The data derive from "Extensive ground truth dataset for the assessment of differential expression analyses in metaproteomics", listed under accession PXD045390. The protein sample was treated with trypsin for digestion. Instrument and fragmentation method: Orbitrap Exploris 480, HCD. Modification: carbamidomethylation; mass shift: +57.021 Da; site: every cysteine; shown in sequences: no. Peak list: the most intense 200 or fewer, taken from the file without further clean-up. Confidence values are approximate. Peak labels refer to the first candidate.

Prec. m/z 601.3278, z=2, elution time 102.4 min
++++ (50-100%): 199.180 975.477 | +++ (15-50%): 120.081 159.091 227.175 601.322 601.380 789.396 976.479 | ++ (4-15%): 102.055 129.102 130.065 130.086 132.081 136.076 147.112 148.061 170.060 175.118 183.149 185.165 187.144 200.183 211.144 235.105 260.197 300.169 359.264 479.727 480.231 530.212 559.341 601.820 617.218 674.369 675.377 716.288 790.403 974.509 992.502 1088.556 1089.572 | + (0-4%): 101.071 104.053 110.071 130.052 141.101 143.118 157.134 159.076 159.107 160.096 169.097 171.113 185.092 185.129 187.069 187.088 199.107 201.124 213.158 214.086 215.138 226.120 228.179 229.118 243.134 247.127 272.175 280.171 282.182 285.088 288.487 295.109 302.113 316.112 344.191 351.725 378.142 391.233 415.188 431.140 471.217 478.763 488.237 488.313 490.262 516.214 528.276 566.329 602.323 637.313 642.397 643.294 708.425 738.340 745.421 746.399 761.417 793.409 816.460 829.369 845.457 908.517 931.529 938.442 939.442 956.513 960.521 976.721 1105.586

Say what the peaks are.
975.477 y8; 199.180 a2; 789.396 y7; 976.479 y8+i; 159.091 Imm-W; 227.175 b2; 601.322 precursor(2+); 479.727 y8-NH3(2+); 674.369 y6; 790.403 y7+i; 1088.556 y9; 129.102 y1-H2O; 147.112 y1; 559.341 y5; 480.231 y8-NH3(2+)+i; 102.055 Imm-E; 260.197 y2; 200.183 a2+i; 130.086 y1-NH3; 359.264 y3; 675.377 y6+i; 185.165 int. VI-CO; 300.169 int. LW; 601.820 precursor(2+)+i; 201.124 int. EV-CO; 431.140 int. DDAE; 316.112 int. DAE; 488.313 y4; 488.237 y8(2+); 272.175 int. LW-CO; 528.276 b4; 160.096 Imm-W+i; 159.076 int. DA-CO; 229.118 int. EV; 302.113 int. WD; 187.069 int. DA; 602.323 precursor(2+)+2i; 213.158 int. VI; 228.179 b2+i; 280.171 y5(2+)

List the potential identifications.
- LLWDDAEVIK: firm

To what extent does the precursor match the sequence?
theoretical_mz=601.3268; error=+1.7 ppm.

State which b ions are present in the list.
b2 and b4.

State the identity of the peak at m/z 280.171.
m/z 280.171, ion y5(2+), the last 5 residues (AEVIK), charge 2+.

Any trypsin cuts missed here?
No missed sites.